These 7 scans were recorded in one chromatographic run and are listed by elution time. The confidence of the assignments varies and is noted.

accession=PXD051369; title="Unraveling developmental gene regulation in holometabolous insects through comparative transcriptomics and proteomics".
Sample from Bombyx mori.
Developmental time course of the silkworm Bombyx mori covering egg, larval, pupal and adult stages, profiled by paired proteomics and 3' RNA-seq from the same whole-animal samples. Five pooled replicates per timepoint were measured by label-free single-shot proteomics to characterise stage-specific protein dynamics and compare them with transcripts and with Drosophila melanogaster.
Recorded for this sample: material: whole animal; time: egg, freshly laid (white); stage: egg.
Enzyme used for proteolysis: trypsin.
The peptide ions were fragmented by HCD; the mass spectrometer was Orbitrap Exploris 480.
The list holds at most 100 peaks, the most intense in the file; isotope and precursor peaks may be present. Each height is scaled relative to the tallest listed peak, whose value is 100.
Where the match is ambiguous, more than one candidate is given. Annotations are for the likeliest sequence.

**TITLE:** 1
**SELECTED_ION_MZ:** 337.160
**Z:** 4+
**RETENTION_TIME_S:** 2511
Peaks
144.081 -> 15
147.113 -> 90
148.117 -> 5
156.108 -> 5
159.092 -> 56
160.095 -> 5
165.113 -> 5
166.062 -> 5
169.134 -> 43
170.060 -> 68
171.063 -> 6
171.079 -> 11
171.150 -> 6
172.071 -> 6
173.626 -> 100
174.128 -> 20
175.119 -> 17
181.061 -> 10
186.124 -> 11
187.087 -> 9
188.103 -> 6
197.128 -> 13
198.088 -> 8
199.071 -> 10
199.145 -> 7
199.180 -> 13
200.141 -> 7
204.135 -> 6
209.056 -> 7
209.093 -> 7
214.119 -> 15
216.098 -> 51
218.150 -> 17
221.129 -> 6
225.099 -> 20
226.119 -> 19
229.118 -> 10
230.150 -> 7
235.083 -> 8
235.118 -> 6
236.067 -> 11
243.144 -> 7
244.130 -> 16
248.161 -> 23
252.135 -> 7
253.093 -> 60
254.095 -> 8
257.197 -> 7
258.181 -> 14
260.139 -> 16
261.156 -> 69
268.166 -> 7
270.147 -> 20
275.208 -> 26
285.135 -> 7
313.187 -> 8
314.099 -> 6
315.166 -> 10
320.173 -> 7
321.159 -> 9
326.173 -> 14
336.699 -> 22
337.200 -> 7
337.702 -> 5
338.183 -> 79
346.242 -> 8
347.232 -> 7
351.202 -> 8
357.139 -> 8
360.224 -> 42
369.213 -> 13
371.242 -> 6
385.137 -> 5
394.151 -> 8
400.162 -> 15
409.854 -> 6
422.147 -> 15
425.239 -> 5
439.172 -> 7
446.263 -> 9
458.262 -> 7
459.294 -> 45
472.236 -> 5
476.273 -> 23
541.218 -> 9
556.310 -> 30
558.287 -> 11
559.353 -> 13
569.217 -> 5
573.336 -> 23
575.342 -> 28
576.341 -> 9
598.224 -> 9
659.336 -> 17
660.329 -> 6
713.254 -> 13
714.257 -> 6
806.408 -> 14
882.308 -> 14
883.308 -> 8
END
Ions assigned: 147.113 -> y(1) +K; 275.208 -> y(2) +K; 346.242 -> y(3) +A; 173.626 -> y(3)^2+; 558.287 -> y(5) +D[Dehydrated]D; 659.336 -> y(6) +T; 806.408 -> y(7) +F; 472.236 -> y(8)^2+ +H; 257.197 -> y(2)-H2O; 258.181 -> y(2)-NH3; 165.113 -> y(3)-NH3^2+; 260.139 -> a(2); 314.099 -> internal TD[Dehydrated]D; 315.166 -> internal DAK; 385.137 -> internal TD[Dehydrated]DA; 400.162 -> internal DHF; 439.172 -> internal WDH; 159.092 -> imm W; 148.117 -> y(1) M+1; 160.095 -> imm W M+1; 174.128 -> y(3)^2+ M+1
Match: TWDHFTD[Dehydrated]DAKK
Confidence in the match: doubtful
Not ruled out: TWDHFTDD[Dehydrated]AKK (doubtful); TWDHFT[Dehydrated]DDAKK (doubtful)

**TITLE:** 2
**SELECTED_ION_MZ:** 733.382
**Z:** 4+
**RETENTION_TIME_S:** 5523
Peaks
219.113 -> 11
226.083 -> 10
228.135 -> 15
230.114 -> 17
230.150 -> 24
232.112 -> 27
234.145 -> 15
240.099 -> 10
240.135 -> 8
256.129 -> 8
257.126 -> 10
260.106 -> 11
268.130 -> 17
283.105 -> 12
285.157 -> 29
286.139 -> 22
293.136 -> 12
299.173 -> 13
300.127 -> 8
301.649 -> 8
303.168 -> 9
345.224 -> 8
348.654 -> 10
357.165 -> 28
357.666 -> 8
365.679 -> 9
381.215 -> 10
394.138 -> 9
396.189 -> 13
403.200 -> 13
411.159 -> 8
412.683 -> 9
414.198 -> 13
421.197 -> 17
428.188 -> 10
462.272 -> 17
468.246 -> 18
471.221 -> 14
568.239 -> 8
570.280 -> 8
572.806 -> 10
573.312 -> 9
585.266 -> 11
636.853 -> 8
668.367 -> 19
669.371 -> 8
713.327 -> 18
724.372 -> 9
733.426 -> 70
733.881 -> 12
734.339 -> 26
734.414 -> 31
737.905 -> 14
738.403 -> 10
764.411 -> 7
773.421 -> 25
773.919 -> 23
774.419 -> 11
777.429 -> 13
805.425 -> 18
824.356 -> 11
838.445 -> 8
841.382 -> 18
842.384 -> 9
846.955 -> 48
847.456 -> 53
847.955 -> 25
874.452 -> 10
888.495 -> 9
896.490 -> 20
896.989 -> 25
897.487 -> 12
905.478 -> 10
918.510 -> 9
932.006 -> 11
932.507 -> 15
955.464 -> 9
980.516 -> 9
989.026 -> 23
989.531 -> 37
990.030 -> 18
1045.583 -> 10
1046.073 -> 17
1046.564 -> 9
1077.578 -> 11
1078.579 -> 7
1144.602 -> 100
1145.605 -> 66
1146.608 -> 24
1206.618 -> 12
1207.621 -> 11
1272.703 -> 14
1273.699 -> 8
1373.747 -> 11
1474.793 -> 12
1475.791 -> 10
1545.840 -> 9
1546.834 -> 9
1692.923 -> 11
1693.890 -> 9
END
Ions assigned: 234.145 -> y(2) +SK; 381.215 -> y(3) +F; 468.246 -> y(4) +S; 668.367 -> y(6) +SL; 805.425 -> y(7) +H; 918.510 -> y(8) +I; 1144.602 -> y(10) +PE; 572.806 -> y(10)^2+; 1272.703 -> y(11) +K; 636.853 -> y(11)^2+; 1373.747 -> y(12) +T; 1474.793 -> y(13) +T; 737.905 -> y(13)^2+; 1545.840 -> y(14) +A; 773.421 -> y(14)^2+; 1692.923 -> y(15) +F; 846.955 -> y(15)^2+; 896.490 -> y(16)^2+ +V; 932.006 -> y(17)^2+ +A; 989.026 -> y(18)^2+ +N; 1045.583 -> y(19)^2+ +I; 286.139 -> b(3) +[Delta:H(2)C(2)]-SAT; 414.198 -> b(4) +Q; 471.221 -> b(5) +G; 585.266 -> b(6) +N; 713.327 -> b(7) +Q; 841.382 -> b(8) +Q; 764.411 -> y(14)-H2O^2+; 980.516 -> y(18)-NH3^2+; 268.130 -> b(3)-H2O; 396.189 -> b(4)-H2O; 568.239 -> b(6)-NH3; 824.356 -> b(8)-NH3; 219.113 -> internal FA; 228.135 -> internal IN; 230.114 -> internal TQ; 230.150 -> internal TK; 257.126 -> internal QQ; 285.157 -> internal NAV; 299.173 -> internal INA; 428.188 -> internal QGNQ; 573.312 -> y(10)^2+ M+1; 669.371 -> y(6) M+1; 738.403 -> y(13)^2+ M+1; 773.919 -> y(14)^2+ M+1; 774.419 -> y(14)^2+ M+2; 842.384 -> b(8) M+1; 847.456 -> y(15)^2+ M+1; 847.955 -> y(15)^2+ M+2; 896.989 -> y(16)^2+ M+1; 897.487 -> y(16)^2+ M+2; 932.507 -> y(17)^2+ M+1; 989.531 -> y(18)^2+ M+1; 990.030 -> y(18)^2+ M+2; 1145.605 -> y(10) M+1; 1146.608 -> y(10) M+2; 1273.699 -> y(11) M+1; 1475.791 -> y(13) M+1; 1546.834 -> y(14) M+1
Match: [Delta:H(2)C(2)]-SATQGNQQINAVFATTKPEIHSLSFSK
Confidence in the match: leaning

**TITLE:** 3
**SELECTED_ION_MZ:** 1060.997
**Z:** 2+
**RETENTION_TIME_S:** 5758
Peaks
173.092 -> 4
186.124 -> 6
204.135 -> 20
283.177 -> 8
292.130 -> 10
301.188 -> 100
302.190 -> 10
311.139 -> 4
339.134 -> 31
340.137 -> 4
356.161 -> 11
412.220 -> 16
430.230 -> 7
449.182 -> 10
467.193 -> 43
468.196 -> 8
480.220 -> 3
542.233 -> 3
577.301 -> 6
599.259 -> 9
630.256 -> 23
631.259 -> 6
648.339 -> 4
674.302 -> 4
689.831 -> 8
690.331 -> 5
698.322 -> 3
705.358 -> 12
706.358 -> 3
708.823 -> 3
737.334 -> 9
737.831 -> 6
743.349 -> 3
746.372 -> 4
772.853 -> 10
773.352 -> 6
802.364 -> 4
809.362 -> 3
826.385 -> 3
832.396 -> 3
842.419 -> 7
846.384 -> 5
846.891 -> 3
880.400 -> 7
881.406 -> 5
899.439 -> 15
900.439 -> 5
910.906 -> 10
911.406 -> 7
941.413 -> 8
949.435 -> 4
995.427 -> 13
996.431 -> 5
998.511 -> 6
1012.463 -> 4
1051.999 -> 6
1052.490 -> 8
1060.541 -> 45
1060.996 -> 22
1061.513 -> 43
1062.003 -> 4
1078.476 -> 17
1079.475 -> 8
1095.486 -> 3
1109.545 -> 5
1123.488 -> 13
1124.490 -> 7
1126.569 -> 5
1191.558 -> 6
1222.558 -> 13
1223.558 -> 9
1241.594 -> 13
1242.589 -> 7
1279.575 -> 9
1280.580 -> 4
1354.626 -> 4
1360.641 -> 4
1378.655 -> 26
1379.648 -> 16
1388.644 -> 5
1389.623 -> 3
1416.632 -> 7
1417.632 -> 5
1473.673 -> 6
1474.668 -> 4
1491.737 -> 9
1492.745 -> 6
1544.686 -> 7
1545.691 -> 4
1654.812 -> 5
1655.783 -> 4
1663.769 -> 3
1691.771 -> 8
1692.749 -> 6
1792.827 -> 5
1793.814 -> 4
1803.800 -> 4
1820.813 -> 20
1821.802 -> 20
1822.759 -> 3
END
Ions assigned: 204.135 -> y(2) +GK; 301.188 -> y(3) +P; 430.230 -> y(4) +E; 577.301 -> y(5) +F; 648.339 -> y(6) +A; 705.358 -> y(7) +G; 842.419 -> y(8) +H; 899.439 -> y(9) +G; 998.511 -> y(10) +V; 1126.569 -> y(11) +Q; 1241.594 -> y(12) +D; 1378.655 -> y(13) +H; 689.831 -> y(13)^2+; 1491.737 -> y(14) +I; 746.372 -> y(14)^2+; 1654.812 -> y(15) +Y; 339.134 -> b(2) +[Formyl]-FY; 467.193 -> b(3) +Q; 630.256 -> b(4) +Y; 743.349 -> b(5) +I; 880.400 -> b(6) +H; 995.427 -> b(7) +D; 1123.488 -> b(8) +Q; 1222.558 -> b(9) +V; 1279.575 -> b(10) +G; 1416.632 -> b(11) +H; 708.823 -> b(11)^2+; 1473.673 -> b(12) +G; 737.334 -> b(12)^2+; 1544.686 -> b(13) +A; 772.853 -> b(13)^2+; 1691.771 -> b(14) +F; 846.384 -> b(14)^2+; 1820.813 -> b(15) +E; 910.906 -> b(15)^2+; 186.124 -> y(2)-H2O; 283.177 -> y(3)-H2O; 412.220 -> y(4)-H2O; 1109.545 -> y(11)-NH3; 1360.641 -> y(13)-H2O; 449.182 -> b(3)-H2O; 1803.800 -> b(15)-NH3; 311.139 -> a(2); 1095.486 -> a(8); 1388.644 -> a(11); 1663.769 -> a(14); 1051.999 -> p-H2O^2+; 1060.996 -> p^2+; 292.130 -> internal YQ; 480.220 -> internal HDQV; 302.190 -> y(3) M+1; 340.137 -> b(2) M+1; 468.196 -> b(3) M+1; 631.259 -> b(4) M+1; 690.331 -> y(13)^2+ M+1; 706.358 -> y(7) M+1; 737.831 -> b(12)^2+ M+1; 773.352 -> b(13)^2+ M+1; 846.891 -> b(14)^2+ M+1; 881.406 -> b(6) M+1; 900.439 -> y(9) M+1; 911.406 -> b(15)^2+ M+1; 996.431 -> b(7) M+1; 1124.490 -> b(8) M+1; 1223.558 -> b(9) M+1; 1242.589 -> y(12) M+1; 1280.580 -> b(10) M+1; 1379.648 -> y(13) M+1; 1417.632 -> b(11) M+1; 1474.668 -> b(12) M+1; 1492.745 -> y(14) M+1; 1545.691 -> b(13) M+1; 1821.802 -> b(15) M+1
Match: [Formyl]-FYQYIHDQVGHGAFEPGK
Confidence in the match: leaning

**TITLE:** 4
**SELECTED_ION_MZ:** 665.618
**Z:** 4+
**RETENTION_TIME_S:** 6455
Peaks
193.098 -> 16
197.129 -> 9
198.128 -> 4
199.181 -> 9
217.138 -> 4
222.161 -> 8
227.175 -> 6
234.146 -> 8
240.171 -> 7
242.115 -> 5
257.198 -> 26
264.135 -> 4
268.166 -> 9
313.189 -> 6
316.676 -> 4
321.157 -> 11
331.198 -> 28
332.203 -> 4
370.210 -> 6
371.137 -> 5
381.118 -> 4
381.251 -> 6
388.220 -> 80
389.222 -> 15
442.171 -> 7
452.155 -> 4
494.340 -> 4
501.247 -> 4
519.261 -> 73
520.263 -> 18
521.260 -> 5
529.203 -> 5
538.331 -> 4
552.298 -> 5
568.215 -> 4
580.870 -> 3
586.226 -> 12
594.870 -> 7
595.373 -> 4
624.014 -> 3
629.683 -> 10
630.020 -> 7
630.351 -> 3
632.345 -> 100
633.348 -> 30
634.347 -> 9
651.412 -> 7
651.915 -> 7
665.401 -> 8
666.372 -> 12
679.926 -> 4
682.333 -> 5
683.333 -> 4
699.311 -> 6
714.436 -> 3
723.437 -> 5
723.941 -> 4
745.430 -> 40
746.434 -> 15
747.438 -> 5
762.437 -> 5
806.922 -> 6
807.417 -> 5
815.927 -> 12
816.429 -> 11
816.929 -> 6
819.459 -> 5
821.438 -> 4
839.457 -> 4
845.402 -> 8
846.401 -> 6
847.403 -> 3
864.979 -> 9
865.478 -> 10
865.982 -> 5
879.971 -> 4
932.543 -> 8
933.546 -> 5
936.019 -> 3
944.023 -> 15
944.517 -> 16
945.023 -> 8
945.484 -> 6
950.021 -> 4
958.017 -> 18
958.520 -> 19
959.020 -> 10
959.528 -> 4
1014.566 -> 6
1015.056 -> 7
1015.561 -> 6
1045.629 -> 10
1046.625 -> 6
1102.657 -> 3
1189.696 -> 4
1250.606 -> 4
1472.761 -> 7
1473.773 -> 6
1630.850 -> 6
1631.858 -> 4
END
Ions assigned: 234.146 -> y(2) +SK; 331.198 -> y(3) +P; 388.220 -> y(4) +G; 519.261 -> y(5) +M; 632.345 -> y(6) +L; 316.676 -> y(6)^2+; 745.430 -> y(7) +L; 257.198 -> b(2) +KK; 538.331 -> b(10)^2+; 594.870 -> b(11)^2+ +L; 651.412 -> b(12)^2+ +L; 679.926 -> b(13)^2+ +G; 723.437 -> b(14)^2+ +S; 864.979 -> b(17)^2+ +AD[Dehydrated]D; 958.017 -> b(18)^2+ +W; 1014.566 -> b(19)^2+ +L; 313.189 -> y(3)-H2O; 370.210 -> y(4)-H2O; 501.247 -> y(5)-H2O; 240.171 -> b(2)-NH3; 714.436 -> b(14)-H2O^2+; 197.129 -> internal PV; 199.181 -> internal LL-CO; 227.175 -> internal LL; 242.115 -> internal GPS; 268.166 -> internal PVA; 381.251 -> internal PVAL; 332.203 -> y(3) M+1; 389.222 -> y(4) M+1; 520.263 -> y(5) M+1; 595.373 -> b(11)^2+ M+1; 633.348 -> y(6) M+1; 634.347 -> y(6) M+2; 651.915 -> b(12)^2+ M+1; 723.941 -> b(14)^2+ M+1; 746.434 -> y(7) M+1; 747.438 -> y(7) M+2; 865.478 -> b(17)^2+ M+1; 865.982 -> b(17)^2+ M+2; 958.520 -> b(18)^2+ M+1; 959.020 -> b(18)^2+ M+2; 959.528 -> b(18)^2+ M+3
Match: KKPVALLMHGLLGSAD[Dehydrated]DWLLMGPSK
Confidence in the match: doubtful
Not ruled out: KKPVALLMHGLLGSADD[Dehydrated]WLLMGPSK (doubtful); KKPVALLMHGLLGS[Dehydrated]ADDWLLMGPSK (doubtful)

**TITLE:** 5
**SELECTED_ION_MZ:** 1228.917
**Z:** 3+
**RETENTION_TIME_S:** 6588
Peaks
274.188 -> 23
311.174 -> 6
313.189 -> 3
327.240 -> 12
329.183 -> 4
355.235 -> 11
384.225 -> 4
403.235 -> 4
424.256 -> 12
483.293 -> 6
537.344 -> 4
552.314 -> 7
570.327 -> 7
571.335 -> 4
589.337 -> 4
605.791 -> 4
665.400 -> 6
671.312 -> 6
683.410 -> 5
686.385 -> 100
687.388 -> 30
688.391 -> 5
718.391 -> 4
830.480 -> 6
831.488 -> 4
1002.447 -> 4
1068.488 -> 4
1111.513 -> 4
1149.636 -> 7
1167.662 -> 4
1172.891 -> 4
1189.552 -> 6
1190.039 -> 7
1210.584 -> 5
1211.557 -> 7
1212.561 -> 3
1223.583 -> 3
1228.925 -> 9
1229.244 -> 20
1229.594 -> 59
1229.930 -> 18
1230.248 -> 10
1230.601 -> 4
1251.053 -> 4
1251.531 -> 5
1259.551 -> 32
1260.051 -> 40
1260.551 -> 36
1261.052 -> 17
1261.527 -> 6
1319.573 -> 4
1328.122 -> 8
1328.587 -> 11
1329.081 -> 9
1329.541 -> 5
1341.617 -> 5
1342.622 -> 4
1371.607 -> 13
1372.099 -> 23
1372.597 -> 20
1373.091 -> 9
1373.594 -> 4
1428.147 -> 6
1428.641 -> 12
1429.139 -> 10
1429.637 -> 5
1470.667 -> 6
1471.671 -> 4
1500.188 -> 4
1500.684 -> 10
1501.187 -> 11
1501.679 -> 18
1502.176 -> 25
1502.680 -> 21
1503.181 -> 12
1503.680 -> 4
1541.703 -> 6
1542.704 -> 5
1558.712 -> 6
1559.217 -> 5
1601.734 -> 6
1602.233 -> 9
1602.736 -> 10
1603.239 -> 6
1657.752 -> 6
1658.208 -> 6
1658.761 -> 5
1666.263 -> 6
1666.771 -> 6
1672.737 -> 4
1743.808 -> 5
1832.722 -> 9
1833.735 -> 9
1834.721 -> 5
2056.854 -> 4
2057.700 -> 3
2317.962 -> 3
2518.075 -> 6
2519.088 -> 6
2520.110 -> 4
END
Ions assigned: 274.188 -> y(2) +VR; 403.235 -> y(3) +E; 589.337 -> y(5) +SV; 686.385 -> y(6) +P; 1210.584 -> y(10); 605.791 -> y(10)^2+; 1341.617 -> y(11) +M; 671.312 -> y(11)^2+; 1470.667 -> y(12) +E; 1541.703 -> y(13) +A; 1672.737 -> y(14) +M; 1743.808 -> y(15) +A; 2518.075 -> y(22); 1259.551 -> y(22)^2+; 1371.607 -> y(24)^2+ +SH; 1428.147 -> y(25)^2+ +I; 1601.734 -> y(28)^2+ +SIF; 355.235 -> b(4); 483.293 -> b(5) +Q; 570.327 -> b(6) +S; 683.410 -> b(7) +I; 830.480 -> b(8) +F; 1167.662 -> b(11) +ISH; 1500.188 -> b(27)^2+; 1251.053 -> y(22)-NH3^2+; 1319.573 -> y(23)-NH3^2+; 552.314 -> b(6)-H2O; 665.400 -> b(7)-H2O; 1149.636 -> b(11)-H2O; 327.240 -> a(4); 1228.925 -> p^3+; 311.174 -> internal IQS-H2O; 313.189 -> internal AIQ; 329.183 -> internal IQS; 384.225 -> internal AAIQ; 571.335 -> b(6) M+1; 687.388 -> y(6) M+1; 688.391 -> y(6) M+2; 831.488 -> b(8) M+1; 1260.051 -> y(22)^2+ M+1; 1260.551 -> y(22)^2+ M+2; 1261.052 -> y(22)^2+ M+3; 1342.622 -> y(11) M+1; 1372.099 -> y(24)^2+ M+1; 1372.597 -> y(24)^2+ M+2; 1373.091 -> y(24)^2+ M+3; 1428.641 -> y(25)^2+ M+1; 1429.139 -> y(25)^2+ M+2; 1429.637 -> y(25)^2+ M+3; 1471.671 -> y(12) M+1; 1500.684 -> b(27)^2+ M+1; 1501.187 -> b(27)^2+ M+2; 1501.679 -> b(27)^2+ M+3; 1542.704 -> y(13) M+1; 1602.233 -> y(28)^2+ M+1; 1602.736 -> y(28)^2+ M+2; 1603.239 -> y(28)^2+ M+3; 2519.088 -> y(22) M+1; 2520.110 -> y(22) M+2
Match: VAAIQSIFISHPTGEMMQAMAEMTH[Carbamidomethyl]NDPSVEVR
Confidence in the match: fairly confident
Calculated monoisotopic mass: 3683.7204 Da; Share of listed intensity explained: 64%

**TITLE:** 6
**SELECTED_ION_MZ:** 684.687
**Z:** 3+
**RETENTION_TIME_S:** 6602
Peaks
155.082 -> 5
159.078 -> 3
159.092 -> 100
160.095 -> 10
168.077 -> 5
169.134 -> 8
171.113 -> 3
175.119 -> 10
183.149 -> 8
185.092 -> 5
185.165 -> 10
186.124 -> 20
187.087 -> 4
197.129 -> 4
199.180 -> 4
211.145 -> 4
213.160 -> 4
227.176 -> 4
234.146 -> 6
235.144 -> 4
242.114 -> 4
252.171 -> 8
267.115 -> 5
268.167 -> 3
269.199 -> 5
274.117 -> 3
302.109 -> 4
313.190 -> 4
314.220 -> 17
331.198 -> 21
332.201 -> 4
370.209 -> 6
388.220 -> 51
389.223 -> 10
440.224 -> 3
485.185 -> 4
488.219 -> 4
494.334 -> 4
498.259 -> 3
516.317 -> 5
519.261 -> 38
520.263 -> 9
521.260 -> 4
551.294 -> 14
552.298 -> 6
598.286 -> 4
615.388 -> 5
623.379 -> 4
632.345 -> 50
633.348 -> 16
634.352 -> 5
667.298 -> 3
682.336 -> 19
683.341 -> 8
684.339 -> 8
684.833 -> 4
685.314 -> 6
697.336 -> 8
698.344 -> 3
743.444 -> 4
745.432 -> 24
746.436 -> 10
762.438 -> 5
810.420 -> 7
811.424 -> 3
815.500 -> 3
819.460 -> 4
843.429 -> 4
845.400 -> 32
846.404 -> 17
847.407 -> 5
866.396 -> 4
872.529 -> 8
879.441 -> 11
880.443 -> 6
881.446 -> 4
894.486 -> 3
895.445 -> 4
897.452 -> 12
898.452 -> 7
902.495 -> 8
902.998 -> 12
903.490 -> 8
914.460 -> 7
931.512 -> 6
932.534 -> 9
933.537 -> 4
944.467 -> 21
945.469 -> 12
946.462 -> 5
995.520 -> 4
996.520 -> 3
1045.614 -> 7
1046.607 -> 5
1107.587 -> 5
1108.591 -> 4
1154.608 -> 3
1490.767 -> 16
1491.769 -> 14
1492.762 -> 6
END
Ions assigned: 175.119 -> y(1) +R; 551.294 -> y(4) +NYV; 682.336 -> y(5) +M; 845.400 -> y(6) +Y; 944.467 -> y(7) +V; 1154.608 -> y(9) +PI; 498.259 -> b(9)^2+; 552.298 -> y(4) M+1; 683.341 -> y(5) M+1; 846.404 -> y(6) M+1; 847.407 -> y(6) M+2; 945.469 -> y(7) M+1
Match: [Carbamyl]-IVSM[Oxidation]HALSPIVYMNYVR
Confidence in the match: doubtful

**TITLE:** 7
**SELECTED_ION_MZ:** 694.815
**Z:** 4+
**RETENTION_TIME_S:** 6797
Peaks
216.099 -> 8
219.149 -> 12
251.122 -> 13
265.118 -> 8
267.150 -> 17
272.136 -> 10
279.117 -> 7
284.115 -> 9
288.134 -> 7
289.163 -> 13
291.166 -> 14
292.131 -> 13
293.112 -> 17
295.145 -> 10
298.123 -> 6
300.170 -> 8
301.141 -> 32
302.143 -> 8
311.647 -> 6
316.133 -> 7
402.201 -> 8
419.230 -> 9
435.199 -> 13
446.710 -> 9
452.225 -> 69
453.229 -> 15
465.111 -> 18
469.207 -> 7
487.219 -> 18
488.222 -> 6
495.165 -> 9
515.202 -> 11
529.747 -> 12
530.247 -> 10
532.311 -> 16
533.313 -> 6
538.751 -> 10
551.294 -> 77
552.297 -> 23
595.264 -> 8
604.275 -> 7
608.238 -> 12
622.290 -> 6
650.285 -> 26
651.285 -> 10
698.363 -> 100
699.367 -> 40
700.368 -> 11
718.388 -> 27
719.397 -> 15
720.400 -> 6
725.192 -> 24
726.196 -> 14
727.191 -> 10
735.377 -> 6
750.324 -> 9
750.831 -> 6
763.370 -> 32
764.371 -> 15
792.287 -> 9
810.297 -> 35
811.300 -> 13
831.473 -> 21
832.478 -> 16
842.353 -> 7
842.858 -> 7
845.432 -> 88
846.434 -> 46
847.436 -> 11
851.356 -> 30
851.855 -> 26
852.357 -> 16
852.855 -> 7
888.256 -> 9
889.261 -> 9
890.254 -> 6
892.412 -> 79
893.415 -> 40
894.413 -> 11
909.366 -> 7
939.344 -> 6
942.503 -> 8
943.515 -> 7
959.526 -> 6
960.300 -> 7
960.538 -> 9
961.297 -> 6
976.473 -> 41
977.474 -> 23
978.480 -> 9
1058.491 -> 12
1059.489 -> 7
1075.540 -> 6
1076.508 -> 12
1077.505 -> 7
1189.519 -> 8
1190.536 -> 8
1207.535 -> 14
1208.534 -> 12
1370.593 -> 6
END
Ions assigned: 289.163 -> y(2) +NR; 452.225 -> y(3) +Y; 551.294 -> y(4) +V; 698.363 -> y(5) +F; 845.432 -> y(6) +F; 976.473 -> y(7) +M; 1075.540 -> y(8) +V; 301.141 -> b(2) +[Delta:H(2)C(2)]-HH; 487.219 -> b(3) +W; 650.285 -> b(4) +Y; 763.370 -> b(5) +L; 892.412 -> b(6) +E; 446.710 -> b(6)^2+; 538.751 -> b(8)^2+ +PS; 1207.535 -> b(9) +M; 604.275 -> b(9)^2+; 1370.593 -> b(10) +Y; 750.324 -> b(11)^2+ +E; 851.356 -> b(13)^2+ +SD; 272.136 -> y(2)-NH3; 435.199 -> y(3)-NH3; 469.207 -> b(3)-H2O; 1058.491 -> b(8)-H2O; 529.747 -> b(8)-H2O^2+; 1189.519 -> b(9)-H2O; 595.264 -> b(9)-H2O^2+; 842.353 -> b(13)-H2O^2+; 622.290 -> a(4); 735.377 -> a(5); 251.122 -> internal MF-CO; 265.118 -> internal YE-CO; 267.150 -> internal FF-CO; 279.117 -> internal MF; 293.112 -> internal YE; 295.145 -> internal FF; 298.123 -> internal PSM-H2O; 316.133 -> internal PSM; 608.238 -> internal PSMYE; 302.143 -> b(2) M+1; 453.229 -> y(3) M+1; 488.222 -> b(3) M+1; 530.247 -> b(8)-H2O^2+ M+1; 552.297 -> y(4) M+1; 651.285 -> b(4) M+1; 699.367 -> y(5) M+1; 700.368 -> y(5) M+2; 750.831 -> b(11)^2+ M+1; 764.371 -> b(5) M+1; 842.858 -> b(13)-H2O^2+ M+1; 846.434 -> y(6) M+1; 847.436 -> y(6) M+2; 851.855 -> b(13)^2+ M+1; 852.357 -> b(13)^2+ M+2; 852.855 -> b(13)^2+ M+3; 893.415 -> b(6) M+1; 894.413 -> b(6) M+2; 977.474 -> y(7) M+1; 978.480 -> y(7) M+2; 1059.489 -> b(8)-H2O M+1; 1208.534 -> b(9) M+1
Match: [Delta:H(2)C(2)]-HHWYLEPSMYESDVMFFVYNR
Confidence in the match: leaning